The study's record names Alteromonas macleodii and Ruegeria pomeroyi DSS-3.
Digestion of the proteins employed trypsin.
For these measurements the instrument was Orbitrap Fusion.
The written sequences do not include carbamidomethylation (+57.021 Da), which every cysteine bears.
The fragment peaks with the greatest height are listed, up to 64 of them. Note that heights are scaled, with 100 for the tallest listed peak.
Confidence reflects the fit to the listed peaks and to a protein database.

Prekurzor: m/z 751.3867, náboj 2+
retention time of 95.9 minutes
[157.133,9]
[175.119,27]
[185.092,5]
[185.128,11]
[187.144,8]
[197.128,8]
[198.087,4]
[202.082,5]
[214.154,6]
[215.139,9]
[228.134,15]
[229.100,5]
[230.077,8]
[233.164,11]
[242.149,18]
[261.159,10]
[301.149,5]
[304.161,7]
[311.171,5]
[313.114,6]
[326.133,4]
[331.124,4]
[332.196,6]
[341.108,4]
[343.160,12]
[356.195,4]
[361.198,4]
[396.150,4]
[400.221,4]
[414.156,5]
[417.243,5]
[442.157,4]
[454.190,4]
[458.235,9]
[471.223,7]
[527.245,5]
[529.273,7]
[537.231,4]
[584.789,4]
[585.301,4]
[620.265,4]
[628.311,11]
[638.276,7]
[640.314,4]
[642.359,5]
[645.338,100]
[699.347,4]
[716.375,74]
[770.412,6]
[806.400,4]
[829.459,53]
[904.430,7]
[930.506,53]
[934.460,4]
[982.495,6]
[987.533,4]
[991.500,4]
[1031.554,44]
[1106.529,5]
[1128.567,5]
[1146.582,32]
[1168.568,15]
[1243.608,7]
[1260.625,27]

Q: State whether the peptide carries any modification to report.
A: No modification to report.

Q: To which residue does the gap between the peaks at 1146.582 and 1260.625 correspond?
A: The residue mass of asparagine (N) is 114.043, which matches the gap of 114.043.

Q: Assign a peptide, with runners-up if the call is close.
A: GALNDTTLAPMLER
Match confidence: near certain, 99%

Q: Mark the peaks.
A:
- 175.119: y1 +R
- 304.161: y2 +E
- 417.243: y3 +L
- 645.338: y5 +PM
- 716.375: y6 +A
- 829.459: y7 +L
- 930.506: y8 +T
- 1031.554: y9 +T
- 1146.582: y10 +D
- 1260.625: y11 +N
- 242.149: b3 +GAL
- 356.195: b4 +N
- 471.223: b5 +D
- 400.221: y3-NH3
- 628.311: y5-NH3
- 699.347: y6-NH3
- 1128.567: y10-H2O
- 1243.608: y11-NH3
- 454.190: b5-NH3
- 214.154: a3
- 157.133: internal AL-CO
- 185.128: internal AL
- 187.144: internal TL-CO
- 197.128: internal TL-H2O
- 202.082: internal ND-CO
- 215.139: internal TL
- 228.134: internal LN
- 229.100: internal PM
- 230.077: internal ND
- 313.114: internal NDT-H2O
- 331.124: internal NDT
- 343.160: internal LND
Probable second peptide in the scan: FLALSNVVLQPHQGSGTVETR (3+, m/z 751.74): b2 261.159, b3 332.196, y8 806.400, y9 934.460, y11 1168.568